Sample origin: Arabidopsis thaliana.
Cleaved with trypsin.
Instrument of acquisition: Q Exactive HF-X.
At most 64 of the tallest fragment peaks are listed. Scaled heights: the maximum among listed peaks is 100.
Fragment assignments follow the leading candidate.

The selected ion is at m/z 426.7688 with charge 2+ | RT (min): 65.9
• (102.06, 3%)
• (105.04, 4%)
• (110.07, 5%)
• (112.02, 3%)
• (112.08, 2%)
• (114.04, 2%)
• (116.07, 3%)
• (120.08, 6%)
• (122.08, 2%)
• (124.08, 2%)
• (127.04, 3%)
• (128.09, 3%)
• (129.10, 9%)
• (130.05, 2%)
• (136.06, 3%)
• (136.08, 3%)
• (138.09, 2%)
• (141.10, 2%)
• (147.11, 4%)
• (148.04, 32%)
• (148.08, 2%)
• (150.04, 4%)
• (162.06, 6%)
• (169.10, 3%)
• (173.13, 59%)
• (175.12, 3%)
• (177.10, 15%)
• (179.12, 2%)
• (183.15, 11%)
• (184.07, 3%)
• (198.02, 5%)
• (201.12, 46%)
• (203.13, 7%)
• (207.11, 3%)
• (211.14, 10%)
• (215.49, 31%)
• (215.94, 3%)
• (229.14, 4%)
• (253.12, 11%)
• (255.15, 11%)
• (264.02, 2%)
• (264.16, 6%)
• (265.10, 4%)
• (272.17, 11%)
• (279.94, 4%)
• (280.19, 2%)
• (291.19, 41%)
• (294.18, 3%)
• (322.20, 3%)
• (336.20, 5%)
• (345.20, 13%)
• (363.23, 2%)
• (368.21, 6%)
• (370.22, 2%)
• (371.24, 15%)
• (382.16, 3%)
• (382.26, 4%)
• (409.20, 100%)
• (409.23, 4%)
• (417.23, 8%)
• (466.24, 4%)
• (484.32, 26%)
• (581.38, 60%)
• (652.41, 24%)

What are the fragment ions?
a2 (173.13); b2 (201.12); y5(2+) (291.19); y4 (484.32); y6 (652.41); y3 (371.24); internal PL-CO (183.15); y2-NH3 (255.15); y2 (272.17); internal PL (211.14); internal AP (169.10); y1 (175.12); internal AP-CO (141.10)

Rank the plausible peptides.
* SLAPLVPR - confident

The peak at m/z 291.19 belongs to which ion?
The ion y5(2+) gives the peak at m/z 291.19; it corresponds to the last 5 residues (PLVPR), charge 2+.